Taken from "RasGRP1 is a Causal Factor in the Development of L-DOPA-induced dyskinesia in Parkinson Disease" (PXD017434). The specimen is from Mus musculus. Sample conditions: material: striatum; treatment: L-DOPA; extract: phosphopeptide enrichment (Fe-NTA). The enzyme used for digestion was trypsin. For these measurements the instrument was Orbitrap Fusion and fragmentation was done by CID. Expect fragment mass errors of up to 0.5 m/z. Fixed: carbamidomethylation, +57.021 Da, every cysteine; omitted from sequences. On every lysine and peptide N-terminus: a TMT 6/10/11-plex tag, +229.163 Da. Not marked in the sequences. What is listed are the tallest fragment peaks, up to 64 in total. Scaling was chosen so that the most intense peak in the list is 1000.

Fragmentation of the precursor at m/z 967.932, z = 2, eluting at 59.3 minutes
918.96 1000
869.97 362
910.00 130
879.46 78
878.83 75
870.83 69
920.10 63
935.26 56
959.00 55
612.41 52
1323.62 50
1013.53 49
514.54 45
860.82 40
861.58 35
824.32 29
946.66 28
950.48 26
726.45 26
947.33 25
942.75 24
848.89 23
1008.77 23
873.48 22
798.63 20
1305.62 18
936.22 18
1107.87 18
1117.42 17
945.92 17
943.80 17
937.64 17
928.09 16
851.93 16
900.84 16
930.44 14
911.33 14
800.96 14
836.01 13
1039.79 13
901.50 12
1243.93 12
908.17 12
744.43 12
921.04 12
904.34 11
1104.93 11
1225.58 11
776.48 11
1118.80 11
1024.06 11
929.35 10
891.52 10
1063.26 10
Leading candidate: NSLETVGT[Phospho]PDS[Phospho]GRGR
Posterior probability: 85%
Also possible: something else (15%)
PTMs: phosphorylation on T8 and phosphorylation on S11
Theoretical neutral mass: 1933.8499 Da
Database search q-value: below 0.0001
Species: Mus musculus
Ions assigned:
y5 612.41
y7-98 726.45
y7 824.32
b6 873.48
p-98^2+ 918.96
p-18^2+ 959.00
b8-98 1013.53
b10-98 1225.58
b10 1323.62